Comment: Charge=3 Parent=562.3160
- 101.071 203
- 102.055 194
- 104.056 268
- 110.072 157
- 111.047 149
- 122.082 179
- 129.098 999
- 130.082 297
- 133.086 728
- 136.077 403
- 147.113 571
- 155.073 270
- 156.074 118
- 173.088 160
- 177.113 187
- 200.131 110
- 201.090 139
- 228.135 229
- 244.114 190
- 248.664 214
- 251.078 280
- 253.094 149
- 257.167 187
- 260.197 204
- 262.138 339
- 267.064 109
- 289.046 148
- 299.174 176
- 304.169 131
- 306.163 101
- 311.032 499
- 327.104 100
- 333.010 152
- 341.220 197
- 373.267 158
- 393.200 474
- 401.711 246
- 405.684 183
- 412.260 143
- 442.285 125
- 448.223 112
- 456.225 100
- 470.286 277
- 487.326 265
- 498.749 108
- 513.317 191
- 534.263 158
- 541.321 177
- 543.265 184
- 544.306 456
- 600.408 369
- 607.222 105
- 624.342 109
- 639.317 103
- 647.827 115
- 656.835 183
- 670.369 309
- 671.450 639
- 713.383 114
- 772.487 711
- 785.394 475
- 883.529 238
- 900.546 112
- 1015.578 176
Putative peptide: RKGQAEDQTALNLIK
Estimated confidence: high, 99%
Modifications: none | Calculated monoisotopic mass: 1683.9268 Da | Intensity explained: 43% | Order not shown by the fragments: R1-Q4
Explained peaks: {"y(7)": 772.487, "y(6)": 671.450, "y(1)": 147.113, "b(7)": 785.394, "b(7)++": 393.200, "y(5)": 600.408, "b(6)": 670.369, "b(4)": 470.286, "y(4)": 487.326, "y(8)-NH3": 883.529, "y(2)": 260.197, "immonium Q": 101.071, "internal LNL": 341.220, "immonium E": 102.055, "b(10)++": 543.265, "b(12)++": 656.835, "b(5)": 541.321, "internal ALN": 299.174, "y(9)": 1015.578, "b(10)-H2O++": 534.263, "b(12)-H2O++": 647.827, "b(13)++": 713.383, "y(8)": 900.546, "b(8)-H2O++": 448.223, "b(9)-H2O++": 498.749}

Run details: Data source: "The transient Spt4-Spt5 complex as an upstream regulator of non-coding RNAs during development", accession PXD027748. Species: Paramecium tetraurelia. Anti-FLAG M2 agarose immunoprecipitation from whole-cell lysates, glycine or 3xFLAG peptide elution; TCEP reduction, MMTS blocking, trypsin digestion; nanoACQUITY RP-18 nano-LC, 160 min ACN gradient, Q Exactive data-dependent MS/MS. Conditions of this sample: material: whole-cell extract; time: beginning of sexual cycle (meiosis); medium: WGP medium, then starved; extract: anti-FLAG immunoprecipitate. Enzyme used for proteolysis: trypsin. Instrument for these spectra: Q Exactive.